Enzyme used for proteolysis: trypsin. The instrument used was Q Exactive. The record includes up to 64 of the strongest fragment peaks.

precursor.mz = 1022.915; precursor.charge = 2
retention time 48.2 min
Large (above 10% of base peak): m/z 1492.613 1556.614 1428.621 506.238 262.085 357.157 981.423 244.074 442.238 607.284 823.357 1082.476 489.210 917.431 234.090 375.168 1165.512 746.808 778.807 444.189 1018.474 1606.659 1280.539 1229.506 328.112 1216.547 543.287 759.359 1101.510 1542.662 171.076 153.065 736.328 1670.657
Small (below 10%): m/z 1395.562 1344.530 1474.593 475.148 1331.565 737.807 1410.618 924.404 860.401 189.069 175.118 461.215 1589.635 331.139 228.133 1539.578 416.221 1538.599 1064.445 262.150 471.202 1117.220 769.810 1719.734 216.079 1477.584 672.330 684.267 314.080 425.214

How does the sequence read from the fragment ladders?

The precursor appears at m/z 1022.915 with charge 2+; its neutral mass is 2043.815 Da.

Reading from the C-terminal end, the y series starts at water plus a proton (19.018):
y1 175.118: +156.100 = R
y2 262.150: +87.032 = S
y4 506.238: +244.088 = a gap that fits D + E, or M(+15.99) + P (order open)
y5 607.284: +101.046 = T
y6 736.328: +129.044 = E
y7 823.357: +87.029 = S
y8 924.404: +101.047 = T
y9 981.423: +57.019 = G
y10 1082.476: +101.053 = T
y11 1229.506: +147.030 = M(+15.99)
y12 1344.530: +115.024 = D
y14 1556.614: +212.084 = a gap that fits D + P (order open)
y15 1670.657: +114.043 = N
Subtract the last y ion from the whole peptide (MH+): 374.17 = residues left unassigned

b ions, from the N-terminus, starting at a proton (1.007):
b2 262.085: +261.078 = a gap that fits C(+57.02) + T, or M(+15.99) + N (order open)
b3 375.168: +113.083 = L/I
b4 489.210: +114.042 = N
b(n) 1539.578: +1050.368 = residues left unassigned

These singly charged ions give only part of the sequence: {261.078}LN{212.084}DM[Oxidation]TGTSET{244.088}SR. Any L could be I.

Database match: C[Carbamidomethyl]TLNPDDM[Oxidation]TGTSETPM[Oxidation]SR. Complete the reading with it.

261.078: C[Carbamidomethyl]T, 261.078 by calculation
212.084: PD, 212.080 by calculation
244.088: PM[Oxidation], 244.088 by calculation
Its calculated mass is 2043.818 Da, and the precursor gives 2043.815.

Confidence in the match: firm
What each peak is:
y1 175.118
LN internal 228.133
a2 234.090
b2-H2O 244.074
b2 262.085
y2 262.150
PDD internal 328.112
b3-H2O 357.157
b3 375.168
y4-CH4SO 442.238
a4 461.215
b4-H2O 471.202
PDDM[Oxidation] internal 475.148
b4 489.210
y4 506.238
y5-CH4SO 543.287
y5 607.284
y6-CH4SO 672.330
b6-NH3 684.267
y6 736.328
y14-CH4SO++ 746.808
y7-CH4SO 759.359
y14-H2O++ 769.810
y14++ 778.807
y7 823.357
y8-CH4SO 860.401
y9-CH4SO 917.431
y8 924.404
y9 981.423
y10-CH4SO 1018.474
y10 1082.476
y11-CH4SO 1165.512
y11 1229.506
y12-CH4SO 1280.539
y12 1344.530
y13-CH4SO 1395.562
y14-CH4SO 1492.613
y14-H2O 1538.599
b14 1539.578
y14 1556.614
y15-CH4SO 1606.659
y15 1670.657
y16-CH4SO 1719.734